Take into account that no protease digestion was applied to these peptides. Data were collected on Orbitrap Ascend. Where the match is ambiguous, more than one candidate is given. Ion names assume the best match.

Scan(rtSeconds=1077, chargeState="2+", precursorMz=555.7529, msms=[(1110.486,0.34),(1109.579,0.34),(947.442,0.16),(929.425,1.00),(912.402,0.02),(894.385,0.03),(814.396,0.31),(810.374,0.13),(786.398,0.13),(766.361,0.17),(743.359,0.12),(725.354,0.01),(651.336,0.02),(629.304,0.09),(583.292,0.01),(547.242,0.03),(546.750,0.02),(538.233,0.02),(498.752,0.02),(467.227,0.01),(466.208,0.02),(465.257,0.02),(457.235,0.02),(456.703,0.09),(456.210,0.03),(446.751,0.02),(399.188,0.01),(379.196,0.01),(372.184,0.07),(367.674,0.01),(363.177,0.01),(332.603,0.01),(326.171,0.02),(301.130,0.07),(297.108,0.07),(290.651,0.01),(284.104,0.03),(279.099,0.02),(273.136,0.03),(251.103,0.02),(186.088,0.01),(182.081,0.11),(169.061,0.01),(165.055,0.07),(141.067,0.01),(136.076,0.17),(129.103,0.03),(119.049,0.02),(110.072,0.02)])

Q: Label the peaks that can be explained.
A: 182.081 -> y1 | 297.108 -> y2 | 810.374 -> y7 | 947.442 -> y8 | 301.130 -> b2 | 457.235 -> b3 | 743.359 -> b6 | 372.184 -> b6++ | 814.396 -> b7 | 929.425 -> b8 | 279.099 -> y2-H2O | 725.354 -> b6-H2O | 363.177 -> b6-H2O++ | 399.188 -> b7-NH3++ | 912.402 -> b8-NH3 | 456.210 -> b8-H2O++ | 456.703 -> b8-NH3++ | 273.136 -> a2 | 786.398 -> a7 | 546.750 -> parent-H2O++ | 547.242 -> parent-NH3++ | 186.088 -> NA internal | 110.072 -> immonium H | 136.076 -> immonium Y

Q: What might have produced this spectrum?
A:
  YHRATNADY	99%